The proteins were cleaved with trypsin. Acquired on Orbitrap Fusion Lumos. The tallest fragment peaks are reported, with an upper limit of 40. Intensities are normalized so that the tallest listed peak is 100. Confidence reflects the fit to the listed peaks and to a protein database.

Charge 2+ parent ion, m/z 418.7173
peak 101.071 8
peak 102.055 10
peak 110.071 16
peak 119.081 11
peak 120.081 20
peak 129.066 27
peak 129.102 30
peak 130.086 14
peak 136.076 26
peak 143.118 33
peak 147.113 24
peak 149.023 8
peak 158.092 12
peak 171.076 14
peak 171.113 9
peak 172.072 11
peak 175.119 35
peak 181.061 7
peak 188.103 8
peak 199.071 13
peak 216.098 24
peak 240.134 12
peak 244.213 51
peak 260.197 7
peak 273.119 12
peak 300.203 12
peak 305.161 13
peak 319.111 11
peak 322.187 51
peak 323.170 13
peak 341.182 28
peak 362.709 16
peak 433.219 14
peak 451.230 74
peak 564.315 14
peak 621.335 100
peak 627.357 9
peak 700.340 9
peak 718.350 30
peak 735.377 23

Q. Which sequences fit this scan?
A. TNGIEFR
Confidence: 0.99
Not ruled out: n/a

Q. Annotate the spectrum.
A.
| m/z | ion |
|---|---|
| 175.119 | y1 +R |
| 322.187 | y2 +F |
| 451.230 | y3 +E |
| 564.315 | y4 +I |
| 621.335 | y5 +G |
| 735.377 | y6 +N |
| 216.098 | b2 +TN |
| 273.119 | b3 +G |
| 158.092 | y1-NH3 |
| 305.161 | y2-NH3 |
| 433.219 | y3-H2O |
| 718.350 | y6-NH3 |
| 199.071 | b2-NH3 |
| 188.103 | a2 |
| 143.118 | internal-GI-CO |
| 171.113 | internal-GI |
| 172.072 | internal-NG |
| 102.055 | immonium E |
| 120.081 | immonium F |

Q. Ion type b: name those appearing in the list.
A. b2 and b3.

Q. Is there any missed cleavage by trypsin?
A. Missed cleavages: none.

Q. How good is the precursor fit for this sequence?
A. Against the calculated m/z of 418.7167, the error is +1.5 ppm.